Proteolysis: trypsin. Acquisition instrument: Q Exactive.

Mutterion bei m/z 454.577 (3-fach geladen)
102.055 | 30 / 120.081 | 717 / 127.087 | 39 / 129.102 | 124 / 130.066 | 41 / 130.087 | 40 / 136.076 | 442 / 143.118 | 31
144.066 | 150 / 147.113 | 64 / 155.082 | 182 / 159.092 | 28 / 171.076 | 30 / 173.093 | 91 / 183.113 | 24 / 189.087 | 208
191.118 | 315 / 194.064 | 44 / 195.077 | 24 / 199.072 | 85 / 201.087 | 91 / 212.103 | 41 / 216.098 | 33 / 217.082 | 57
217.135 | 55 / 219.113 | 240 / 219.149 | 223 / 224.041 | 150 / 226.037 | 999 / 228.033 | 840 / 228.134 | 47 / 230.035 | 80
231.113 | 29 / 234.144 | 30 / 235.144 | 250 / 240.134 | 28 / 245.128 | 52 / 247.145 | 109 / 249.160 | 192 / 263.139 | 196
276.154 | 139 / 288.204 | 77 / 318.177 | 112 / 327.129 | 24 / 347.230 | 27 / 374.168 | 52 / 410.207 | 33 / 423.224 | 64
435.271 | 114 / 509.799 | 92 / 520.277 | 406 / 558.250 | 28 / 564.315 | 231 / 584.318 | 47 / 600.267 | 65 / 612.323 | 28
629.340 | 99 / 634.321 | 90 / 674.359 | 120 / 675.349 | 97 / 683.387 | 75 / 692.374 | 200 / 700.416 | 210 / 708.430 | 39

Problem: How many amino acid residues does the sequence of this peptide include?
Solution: Residues: 11.

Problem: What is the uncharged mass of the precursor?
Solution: Mass (neutral) 1360.709 Da, computed as (m/z − 1.00728) × 3.

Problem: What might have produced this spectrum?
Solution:
* KKWDAVNPFEK: confident

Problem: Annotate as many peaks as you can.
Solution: 102.055 (immonium E) | 120.081 (immonium F) | 129.102 (b2++) | 130.066 (y2-NH3++) | 130.087 (y1-NH3) | 147.113 (y1) | 159.092 (immonium W) | 276.154 (y2) | 374.168 (internal-PFE) | 423.224 (y3) | 520.277 (y4) | 629.340 (b5) | 634.321 (y5)

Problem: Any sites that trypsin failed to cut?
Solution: Yes: after K1 and K2 (2 in all).